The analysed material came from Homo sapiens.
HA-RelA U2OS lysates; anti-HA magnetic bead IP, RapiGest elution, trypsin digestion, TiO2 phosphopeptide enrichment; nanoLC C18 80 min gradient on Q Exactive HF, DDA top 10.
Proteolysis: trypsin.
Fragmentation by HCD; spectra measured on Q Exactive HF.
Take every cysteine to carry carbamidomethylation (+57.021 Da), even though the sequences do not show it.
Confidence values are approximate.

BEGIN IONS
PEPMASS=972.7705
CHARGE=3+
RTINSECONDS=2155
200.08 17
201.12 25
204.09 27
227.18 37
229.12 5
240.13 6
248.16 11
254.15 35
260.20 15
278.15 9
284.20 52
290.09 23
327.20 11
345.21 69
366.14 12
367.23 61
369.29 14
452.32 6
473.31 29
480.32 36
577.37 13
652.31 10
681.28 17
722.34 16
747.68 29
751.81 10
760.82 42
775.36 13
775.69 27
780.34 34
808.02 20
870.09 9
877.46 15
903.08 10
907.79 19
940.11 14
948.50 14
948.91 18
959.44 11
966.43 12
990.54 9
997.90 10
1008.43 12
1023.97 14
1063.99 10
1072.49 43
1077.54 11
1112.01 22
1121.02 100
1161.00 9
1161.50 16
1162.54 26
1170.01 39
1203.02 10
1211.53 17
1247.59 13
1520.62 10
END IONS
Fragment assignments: 248.16 [y2+], 345.21 [y3+], 473.31 [y4+], 877.46 [y8+], 948.50 [y9+], 1077.54 [y10+], 751.81 [y13++], 1008.43 [y19++], 1170.01 [y22++], 227.18 [b2+], 284.20 [b3+], 327.20 [y3-H2O+], 959.44 [y19-H3PO4++], 1023.97 [y20-H3PO4++], 1072.49 [y21-H3PO4++], 1121.02 [y22-H3PO4++], 1161.00 [y22-H2O++], 1161.50 [y22-NH3++], 1211.53 [y23-H3PO4++], 480.32 [b5-H3PO4+], 577.37 [b6-H3PO4+], 940.11 [parent-H3PO4+++]
Match: LLGLT(ph)PPEGGAGDRS(ph)EEEASSTEKPTK
Confidence: secure, 99%
Mods: phosphorylation on T5 and phosphorylation on S15
Elemental formula: C115H192N32O52P2
Calculated mass: 2915.2839 Da
Precursor error: +2.0 ppm
Matched intensity: 48%
Cleavages seen: 11 of 26
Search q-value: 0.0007
Measured neutral mass: 2915.290 Da